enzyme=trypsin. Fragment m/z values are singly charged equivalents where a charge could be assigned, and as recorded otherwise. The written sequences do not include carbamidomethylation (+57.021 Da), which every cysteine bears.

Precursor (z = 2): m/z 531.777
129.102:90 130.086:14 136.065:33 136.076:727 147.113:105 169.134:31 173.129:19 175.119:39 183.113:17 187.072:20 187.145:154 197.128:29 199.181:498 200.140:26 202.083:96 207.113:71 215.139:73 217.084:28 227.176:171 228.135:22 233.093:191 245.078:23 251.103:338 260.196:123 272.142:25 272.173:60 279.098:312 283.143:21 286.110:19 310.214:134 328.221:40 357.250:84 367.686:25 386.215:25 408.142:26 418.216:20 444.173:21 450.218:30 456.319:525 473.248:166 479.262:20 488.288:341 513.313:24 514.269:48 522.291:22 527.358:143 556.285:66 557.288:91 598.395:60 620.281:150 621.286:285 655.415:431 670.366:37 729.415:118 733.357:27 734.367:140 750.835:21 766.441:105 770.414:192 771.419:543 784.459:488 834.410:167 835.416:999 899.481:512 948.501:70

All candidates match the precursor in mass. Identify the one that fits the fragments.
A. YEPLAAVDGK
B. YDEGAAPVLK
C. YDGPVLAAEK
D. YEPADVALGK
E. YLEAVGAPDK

(B)

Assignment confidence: 99%
Ion assignments:
immonium Y: 136.076
y4: 456.319
y9: 899.481
y8: 784.459
y7: 655.415
a2: 251.103
b2: 279.098
y5: 527.358
internal-PVL: 310.214
y2: 260.196
y1: 147.113
y8-H2O: 766.441
y1-H2O: 129.102
y6: 598.395
internal-PV-CO: 169.134
internal-PV: 197.128
internal-DE-CO: 217.084
b3: 408.142
internal-DE: 245.078
internal-EG: 187.072
y1-NH3: 130.086